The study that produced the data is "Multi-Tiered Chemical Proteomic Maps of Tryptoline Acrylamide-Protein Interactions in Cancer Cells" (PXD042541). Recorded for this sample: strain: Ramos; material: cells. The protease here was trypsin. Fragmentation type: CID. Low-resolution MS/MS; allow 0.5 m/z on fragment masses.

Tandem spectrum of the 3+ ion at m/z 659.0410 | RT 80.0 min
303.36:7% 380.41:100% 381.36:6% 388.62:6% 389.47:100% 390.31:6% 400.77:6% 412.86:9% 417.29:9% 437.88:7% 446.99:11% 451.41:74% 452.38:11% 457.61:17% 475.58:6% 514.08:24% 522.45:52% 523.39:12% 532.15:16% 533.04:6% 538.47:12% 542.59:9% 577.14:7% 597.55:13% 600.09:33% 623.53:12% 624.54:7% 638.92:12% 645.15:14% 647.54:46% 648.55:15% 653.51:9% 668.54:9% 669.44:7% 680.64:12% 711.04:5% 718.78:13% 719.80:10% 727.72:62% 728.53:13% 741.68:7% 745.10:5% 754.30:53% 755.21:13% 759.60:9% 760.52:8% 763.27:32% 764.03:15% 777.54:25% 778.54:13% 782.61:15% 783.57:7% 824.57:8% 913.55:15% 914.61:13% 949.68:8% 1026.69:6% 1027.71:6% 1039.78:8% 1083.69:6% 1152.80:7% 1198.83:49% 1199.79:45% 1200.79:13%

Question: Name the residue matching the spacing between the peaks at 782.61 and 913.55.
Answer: The spacing comes out at 130.94. That corresponds to methionine (M), residue mass 131.04.

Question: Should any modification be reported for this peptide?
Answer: Yes, record a TMTpro tag on K16.

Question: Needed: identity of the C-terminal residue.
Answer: K (lysine).

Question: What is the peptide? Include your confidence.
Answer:
* RGDINLLMLGDPGTAK[TMTpro]: high, 99%

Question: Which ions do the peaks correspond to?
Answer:
451.41	y(1)
522.45	y(2)
623.53	y(3)
680.64	y(4)
777.54	y(5)
389.47	y(5)^2+
446.99	y(6)^2+
949.68	y(7)
475.58	y(7)^2+
532.15	y(8)^2+
597.55	y(9)^2+
782.61	b(7)
913.55	b(8)
457.61	b(8)^2+
1026.69	b(9)
514.08	b(9)^2+
1083.69	b(10)
542.59	b(10)^2+
1198.83	b(11)
600.09	b(11)^2+
727.72	b(14)^2+
763.27	b(15)^2+
645.15	y(10)-18^2+
452.38	y(1) 13C
523.39	y(2) 13C
778.54	y(5) 13C
783.57	b(7) 13C
1199.79	b(11) 13C

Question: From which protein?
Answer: DNA replication licensing factor MCM5 (MCM5, P33992), residues 372 to 387.

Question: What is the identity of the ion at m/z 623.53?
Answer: m/z 623.53 = y(3); the last 3 residues (TAK), charge 1+.